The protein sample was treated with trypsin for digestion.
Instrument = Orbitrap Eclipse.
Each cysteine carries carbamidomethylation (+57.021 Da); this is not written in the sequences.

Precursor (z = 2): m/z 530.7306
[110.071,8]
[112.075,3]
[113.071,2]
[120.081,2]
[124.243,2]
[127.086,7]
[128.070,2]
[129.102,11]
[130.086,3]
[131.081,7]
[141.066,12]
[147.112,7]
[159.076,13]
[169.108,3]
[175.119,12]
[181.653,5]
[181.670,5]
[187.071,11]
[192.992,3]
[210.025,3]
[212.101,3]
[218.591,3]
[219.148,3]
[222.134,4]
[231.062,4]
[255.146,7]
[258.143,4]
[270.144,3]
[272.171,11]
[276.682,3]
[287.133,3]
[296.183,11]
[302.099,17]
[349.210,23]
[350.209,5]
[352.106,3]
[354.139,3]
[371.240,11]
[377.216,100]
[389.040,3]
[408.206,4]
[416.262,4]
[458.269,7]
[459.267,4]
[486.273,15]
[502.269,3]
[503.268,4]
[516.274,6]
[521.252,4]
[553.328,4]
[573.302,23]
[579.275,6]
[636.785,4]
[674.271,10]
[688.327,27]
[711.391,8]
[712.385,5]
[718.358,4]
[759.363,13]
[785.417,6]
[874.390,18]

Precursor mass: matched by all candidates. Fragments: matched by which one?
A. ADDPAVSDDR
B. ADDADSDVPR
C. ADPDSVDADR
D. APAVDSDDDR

B = ADDADSDVPR. How many b and y ions match? 5 for A, 10 for B, 3 for C and 1 for D.

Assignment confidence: 99%
Peaks accounted for: a(2)+ at 159.076 | y(1)+ at 175.119 | b(2)+ at 187.071 | y(2)-NH3+ at 255.146 | y(2)+ at 272.171 | b(3)+ at 302.099 | y(3)+ at 371.240 | y(4)+ at 486.273 | y(5)+ at 573.302 | y(6)+ at 688.327 | y(7)+ at 759.363 | y(8)+ at 874.390